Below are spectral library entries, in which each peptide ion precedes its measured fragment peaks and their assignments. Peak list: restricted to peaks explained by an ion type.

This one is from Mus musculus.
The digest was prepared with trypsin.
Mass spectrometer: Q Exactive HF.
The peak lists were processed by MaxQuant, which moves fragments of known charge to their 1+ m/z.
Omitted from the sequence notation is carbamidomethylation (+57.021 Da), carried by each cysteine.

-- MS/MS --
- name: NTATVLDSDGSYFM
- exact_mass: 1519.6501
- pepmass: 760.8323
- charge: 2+
#m/z, I [%], annotation
120.08, 100, immonium F
136.08, 53, immonium Y
150.06, 21, y1
173.09, 3, int. TA
173.13, 5, int. TV-CO
183.11, 1, int. TV-H2O
185.17, 2, int. VL-CO
188.10, 5, a2
198.09, 4, b2-H2O
199.07, 2, b2-NH3
201.12, 4, int. TV
203.07, 2, int. DS
213.16, 1, int. VL
216.10, 27, b2
229.12, 2, int. LD
260.09, 3, int. SDG
283.14, 9, int. YF-CO
287.14, 5, b3
297.13, 34, y2
311.14, 4, int. YF
370.17, 20, b4-H2O
388.18, 5, b4
459.26, 2, a5
469.24, 16, b5-H2O
487.25, 2, b5
582.33, 3, b6-H2O
583.31, 2, b6-NH3
600.34, 2, b6
1044.45, 2, b11-NH3
Match probability: 0.99

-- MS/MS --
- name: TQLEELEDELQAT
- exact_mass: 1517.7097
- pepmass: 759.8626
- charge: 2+
#m/z, I [%], annotation
120.07, 47, y1
173.09, 35, y2-H2O
191.10, 25, y2
212.10, 16, b2-H2O
230.11, 100, b2
301.15, 23, y3-H2O
343.20, 32, b3
354.17, 21, int. LEE-H2O
356.11, 10, int. EDE-H2O
358.16, 19, int. LED
371.19, 10, int. QLE
372.18, 23, int. LEE
374.12, 11, int. EDE
454.23, 16, b4-H2O
472.24, 24, b4
485.26, 9, int. LEEL
486.21, 11, int. DELQ
487.20, 14, int. ELED
583.27, 14, b5-H2O
601.28, 21, b5
696.35, 13, b6-H2O
843.40, 10, b7
958.43, 12, b8
1087.46, 11, b9
Match probability: 0.99

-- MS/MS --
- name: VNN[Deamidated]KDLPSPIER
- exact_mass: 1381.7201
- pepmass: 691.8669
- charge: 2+
#m/z, I [%], annotation
102.05, 7, immonium E
175.12, 13, y1
197.09, 6, b2-NH3
214.12, 7, b2
329.15, 7, b3
497.27, 5, y4-NH3
514.29, 5, y4
554.25, 6, b5-H2O
572.27, 6, b5
698.38, 100, y6
811.46, 37, y7
926.50, 26, y8
1169.59, 5, y10
Match probability: 0.95

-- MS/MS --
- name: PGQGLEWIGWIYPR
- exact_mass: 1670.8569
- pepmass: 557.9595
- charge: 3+
#m/z, I [%], annotation
136.08, 7, immonium Y
155.08, 7, b2
158.09, 6, y1-NH3
159.09, 58, immonium W
171.11, 4, int. GL
175.12, 12, y1
216.11, 9, int. GW-CO
244.11, 15, int. GW
255.14, 26, a3
272.17, 26, y2
283.14, 17, b3
340.16, 7, b4
357.19, 6, int. WIG
359.19, 4, y5-NH3^2
418.21, 8, y3-NH3
425.25, 12, a5
435.23, 31, y3
453.25, 4, b5
548.32, 43, y4
565.27, 11, b6-NH3
582.29, 20, b6
734.40, 19, y5
750.35, 5, b7-H2O
751.34, 5, b7-NH3
768.37, 12, b7
791.42, 100, y6
904.50, 9, y7
Match probability: 0.99